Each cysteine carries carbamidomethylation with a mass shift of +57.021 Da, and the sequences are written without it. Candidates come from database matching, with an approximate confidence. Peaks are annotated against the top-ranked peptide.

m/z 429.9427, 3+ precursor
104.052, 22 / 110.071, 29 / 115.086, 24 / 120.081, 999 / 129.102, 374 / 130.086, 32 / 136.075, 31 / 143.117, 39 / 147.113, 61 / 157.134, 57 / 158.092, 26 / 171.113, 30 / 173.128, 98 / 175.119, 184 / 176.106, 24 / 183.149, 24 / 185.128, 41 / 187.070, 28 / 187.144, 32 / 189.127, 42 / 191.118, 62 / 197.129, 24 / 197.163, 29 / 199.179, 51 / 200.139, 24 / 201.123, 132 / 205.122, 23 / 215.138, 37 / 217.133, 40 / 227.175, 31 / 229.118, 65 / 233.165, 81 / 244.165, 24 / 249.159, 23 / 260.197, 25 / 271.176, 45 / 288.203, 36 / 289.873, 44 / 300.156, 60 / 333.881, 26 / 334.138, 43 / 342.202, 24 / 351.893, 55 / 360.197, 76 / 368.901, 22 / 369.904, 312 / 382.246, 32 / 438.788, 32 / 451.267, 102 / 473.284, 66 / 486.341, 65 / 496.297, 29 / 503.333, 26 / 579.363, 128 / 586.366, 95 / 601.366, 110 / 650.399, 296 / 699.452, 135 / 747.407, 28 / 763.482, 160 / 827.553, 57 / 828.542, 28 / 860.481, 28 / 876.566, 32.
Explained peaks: 120.081 -> imm F | 158.092 -> y(1)-NH3 | 175.119 -> y(1) | 233.165 -> a(2) | 360.197 -> y(3) | 473.284 -> y(4) | 586.366 -> y(5) | 699.452 -> y(6) | 827.553 -> y(7)
Sequence: FLTVKLLLGQR
P(correct): 99%
PTMs: none
Theoretical neutral mass: 1286.8074 Da
Precursor mass error: -0.9 ppm
Cleavages seen: 6 of 10

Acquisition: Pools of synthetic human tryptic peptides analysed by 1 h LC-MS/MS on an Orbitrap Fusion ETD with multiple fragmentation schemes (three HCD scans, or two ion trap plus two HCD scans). Note that fragmentation was by HCD. The peptides are synthetic standards.